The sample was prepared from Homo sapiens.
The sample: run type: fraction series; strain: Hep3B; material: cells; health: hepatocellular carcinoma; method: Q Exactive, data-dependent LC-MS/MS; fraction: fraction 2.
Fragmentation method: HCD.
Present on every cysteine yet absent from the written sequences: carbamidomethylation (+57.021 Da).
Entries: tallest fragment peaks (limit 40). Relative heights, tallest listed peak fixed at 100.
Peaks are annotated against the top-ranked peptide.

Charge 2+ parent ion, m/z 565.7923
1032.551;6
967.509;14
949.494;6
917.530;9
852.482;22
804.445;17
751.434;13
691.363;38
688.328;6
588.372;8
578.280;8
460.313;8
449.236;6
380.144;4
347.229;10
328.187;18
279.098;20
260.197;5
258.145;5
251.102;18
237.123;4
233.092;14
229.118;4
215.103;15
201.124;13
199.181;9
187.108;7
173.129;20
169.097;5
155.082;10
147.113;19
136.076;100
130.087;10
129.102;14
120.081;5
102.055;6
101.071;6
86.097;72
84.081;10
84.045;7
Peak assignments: 147.113: y1 +K, 260.197: y2 +L, 347.229: y3 +S, 460.313: y4 +L, 588.372: y5 +Q, 751.434: y6 +Y, 852.482: y7 +T, 967.509: y8 +D, 279.098: b2 +YD, 380.144: b3 +T, 129.102: y1-18, 130.087: y1-17, 949.494: y8-18, 251.102: a2, 173.129: LS-28 internal, 201.124: LS internal, 84.045: imm. Q-17, 84.081: imm. K-17, 86.097: imm. L/I, 101.071: imm. Q, 136.076: imm. Y
Ranked matches:
1. YDTYQLSLK (confidence 0.99)
Modifications: none; Calculated mass: 1129.5655 Da; Error: +4.0 ppm; Share of listed intensity explained: 67%; Taxon: Homo sapiens; Residues the ladder does not order: none